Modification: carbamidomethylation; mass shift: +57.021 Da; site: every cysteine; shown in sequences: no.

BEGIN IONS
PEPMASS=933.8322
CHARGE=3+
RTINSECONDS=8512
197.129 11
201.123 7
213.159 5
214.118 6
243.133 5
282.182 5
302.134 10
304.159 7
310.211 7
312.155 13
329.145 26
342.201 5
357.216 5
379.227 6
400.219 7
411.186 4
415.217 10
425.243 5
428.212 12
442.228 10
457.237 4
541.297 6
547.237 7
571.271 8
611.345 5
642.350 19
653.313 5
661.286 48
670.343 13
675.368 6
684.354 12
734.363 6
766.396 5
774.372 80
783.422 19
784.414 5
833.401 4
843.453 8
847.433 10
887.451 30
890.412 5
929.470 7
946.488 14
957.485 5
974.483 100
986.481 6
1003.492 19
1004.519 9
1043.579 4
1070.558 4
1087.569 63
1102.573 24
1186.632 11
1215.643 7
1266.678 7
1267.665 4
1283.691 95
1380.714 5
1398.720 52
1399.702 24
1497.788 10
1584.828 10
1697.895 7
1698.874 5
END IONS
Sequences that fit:
#1 VNDVLELYGVLSVDPVLSILNNEER (very strong)
Calculated monoisotopic mass: 2798.4702 Da; Share of listed intensity explained: 85%; Backbone bonds with an ion: 21 of 24; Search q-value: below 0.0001; Neutral mass: 2798.475 Da
What each peak is: 974.48 y(8), 1283.69 y(11), 774.37 y(6), 1087.57 y(9), 1398.72 y(12), 661.29 y(5), 887.45 y(7), 329.15 b(3), 1102.57 b(10), 783.42 b(7), 642.35 y(11)^2+, 1003.49 b(9), 946.49 b(8), 670.34 b(6), 312.16 internal VDP, 428.21 b(4), 1186.63 y(10), 197.13 internal PV, 1584.83 y(14), 415.22 internal LSVD, 442.23 internal NDVL, 302.13 internal SVD, 1497.79 y(13), 201.12 internal LS, 304.16 y(2), 1266.68 y(11)-NH3, 1697.90 y(15), 310.21 internal PVL, 400.22 a(4), 1215.64 b(11), 547.24 y(4), 929.47 b(8)-NH3, 986.48 b(9)-NH3, 541.30 b(5), 214.12 b(2), 653.31 b(6)-NH3, 213.16 internal VL, 1380.71 y(12)-H2O, 342.20 internal VLE, 766.40 b(7)-NH3, 243.13 internal LE, 1070.56 y(9)-NH3, 411.19 b(4)-NH3

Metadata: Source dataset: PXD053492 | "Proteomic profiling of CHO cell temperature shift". Taxonomy: Cricetulus griseus. The proteins were cleaved with trypsin. Instrument used: Orbitrap Eclipse. Fragmentation used: HCD.